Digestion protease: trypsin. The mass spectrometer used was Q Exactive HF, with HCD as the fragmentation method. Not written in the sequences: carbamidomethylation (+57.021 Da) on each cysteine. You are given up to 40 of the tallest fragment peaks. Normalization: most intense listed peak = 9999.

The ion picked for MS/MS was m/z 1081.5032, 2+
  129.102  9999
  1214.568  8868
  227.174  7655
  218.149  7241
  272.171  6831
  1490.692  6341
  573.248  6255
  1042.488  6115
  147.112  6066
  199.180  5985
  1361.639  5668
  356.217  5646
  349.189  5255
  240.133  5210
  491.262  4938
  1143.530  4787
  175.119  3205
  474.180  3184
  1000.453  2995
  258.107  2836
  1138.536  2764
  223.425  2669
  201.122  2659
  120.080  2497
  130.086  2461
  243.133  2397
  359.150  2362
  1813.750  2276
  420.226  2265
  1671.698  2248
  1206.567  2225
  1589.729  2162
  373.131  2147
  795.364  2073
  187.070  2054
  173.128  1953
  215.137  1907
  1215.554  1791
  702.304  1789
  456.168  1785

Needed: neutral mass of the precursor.
Multiplying (m/z − 1.00728) by 2 gives a neutral mass of 2160.992 Da.

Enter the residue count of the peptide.
Residues: 21.

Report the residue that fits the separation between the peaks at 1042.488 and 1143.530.
A difference of 101.042 is observed; it matches threonine (T), residue mass 101.048.

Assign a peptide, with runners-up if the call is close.
VTGEADVEFATHEDAVAAMAK (0.99)

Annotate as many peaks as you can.
immonium F at 120.080; y1-H2O at 129.102; y1-NH3 at 130.086; y1 at 147.112; a2 at 173.128; int. GE at 187.070; b2 at 201.122; y2 at 218.149; b3-H2O at 240.133; int. GEA at 258.107; y3 at 349.189; int. GEAD at 373.131; y4 at 420.226; y5 at 491.262; b6 at 573.248; y10 at 1042.488; y11 at 1143.530; y12 at 1214.568; y13 at 1361.639; y14 at 1490.692